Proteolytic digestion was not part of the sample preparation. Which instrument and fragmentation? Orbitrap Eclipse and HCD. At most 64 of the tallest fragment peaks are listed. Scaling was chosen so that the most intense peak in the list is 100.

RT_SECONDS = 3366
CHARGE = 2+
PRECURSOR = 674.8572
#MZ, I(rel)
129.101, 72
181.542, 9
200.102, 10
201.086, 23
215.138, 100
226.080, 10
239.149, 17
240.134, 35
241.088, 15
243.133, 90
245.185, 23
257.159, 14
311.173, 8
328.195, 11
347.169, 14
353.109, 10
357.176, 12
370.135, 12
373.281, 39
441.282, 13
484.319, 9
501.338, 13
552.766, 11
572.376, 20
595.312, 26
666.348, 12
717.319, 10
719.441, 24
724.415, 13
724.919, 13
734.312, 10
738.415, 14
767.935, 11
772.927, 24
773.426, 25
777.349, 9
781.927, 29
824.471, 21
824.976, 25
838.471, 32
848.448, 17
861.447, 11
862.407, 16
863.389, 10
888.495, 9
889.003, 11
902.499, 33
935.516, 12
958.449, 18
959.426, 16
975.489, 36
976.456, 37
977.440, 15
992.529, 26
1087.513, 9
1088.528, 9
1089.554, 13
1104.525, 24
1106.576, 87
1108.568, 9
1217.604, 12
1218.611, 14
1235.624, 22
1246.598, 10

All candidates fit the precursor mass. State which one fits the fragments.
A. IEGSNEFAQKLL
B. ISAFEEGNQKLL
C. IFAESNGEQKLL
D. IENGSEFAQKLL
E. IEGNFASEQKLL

Option D, IENGSEFAQKLL. Tally of matched b and y ions: 13 for A, 8 for B, 9 for C, 15 for D and 11 for E.

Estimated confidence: secure, 99%
Annotation: y2 at 245.19, y3 at 373.28, y4 at 501.34, y5 at 572.38, y6 at 719.44, y8 at 935.52, y9 at 992.53, y10 at 1106.58, y11 at 1235.62, b2 at 243.13, b3 at 357.18, b7 at 777.35, b10 at 1104.53, b10^2 at 552.77, b11 at 1217.60, y4-NH3 at 484.32, y10-NH3 at 1089.55, y11-NH3 at 1218.61, b10-NH3 at 1087.51, a2 at 215.14, precursor-NH3^2 at 666.35, internal AQ at 200.10, internal QK at 257.16, internal AQK at 328.20, internal FAQ at 347.17, internal AQKL at 441.28